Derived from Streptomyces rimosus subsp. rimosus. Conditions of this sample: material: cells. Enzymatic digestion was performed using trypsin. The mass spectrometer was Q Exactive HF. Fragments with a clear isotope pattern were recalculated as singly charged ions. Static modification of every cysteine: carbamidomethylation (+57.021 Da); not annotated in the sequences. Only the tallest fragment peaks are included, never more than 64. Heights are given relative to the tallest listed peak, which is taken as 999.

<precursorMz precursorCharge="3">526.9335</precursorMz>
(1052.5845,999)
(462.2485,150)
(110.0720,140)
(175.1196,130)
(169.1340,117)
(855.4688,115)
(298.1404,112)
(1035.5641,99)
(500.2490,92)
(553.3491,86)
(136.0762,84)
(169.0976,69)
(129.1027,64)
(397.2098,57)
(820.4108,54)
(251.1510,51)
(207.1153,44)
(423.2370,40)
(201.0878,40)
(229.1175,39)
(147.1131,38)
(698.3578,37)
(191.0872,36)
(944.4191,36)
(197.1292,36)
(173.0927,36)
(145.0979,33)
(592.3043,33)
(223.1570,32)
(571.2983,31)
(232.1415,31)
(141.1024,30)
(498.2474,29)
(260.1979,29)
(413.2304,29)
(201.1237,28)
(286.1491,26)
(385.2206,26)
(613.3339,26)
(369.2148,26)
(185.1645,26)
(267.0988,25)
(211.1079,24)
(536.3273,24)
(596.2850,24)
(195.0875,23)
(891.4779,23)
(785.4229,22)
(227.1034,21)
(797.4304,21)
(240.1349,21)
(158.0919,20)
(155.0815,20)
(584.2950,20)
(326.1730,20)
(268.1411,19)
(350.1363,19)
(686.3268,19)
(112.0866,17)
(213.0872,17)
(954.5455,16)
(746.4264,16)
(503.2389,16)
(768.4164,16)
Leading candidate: TALHIVEEDGTHTR
Estimated confidence: 99%
Modified residues: none; Formula: C66H107N21O24; Precursor error: -0.7 ppm; Cleavages seen: 8 of 13; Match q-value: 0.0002; Protein match: Acetyl-coenzyme A synthetase (acsA1, A0ABY3YVV4); Protein positions: 89-102; Measured neutral mass: 1577.779 Da; Order taken from the database: T1-A2, L3-H4, G10-T11, H12-T13
Assigned peaks:
immonium H: 110.0720
immonium R-17: 112.0866
a2: 145.0979
b2-18: 155.0815
y1-17: 158.0919
b2: 173.0927
y1: 175.1196
y3^2: 207.1153
y5^2: 286.1491
y3: 413.2304
b4: 423.2370
b5: 536.3273
y5: 571.2983
y6: 686.3268
b7-18: 746.4264
y8: 944.4191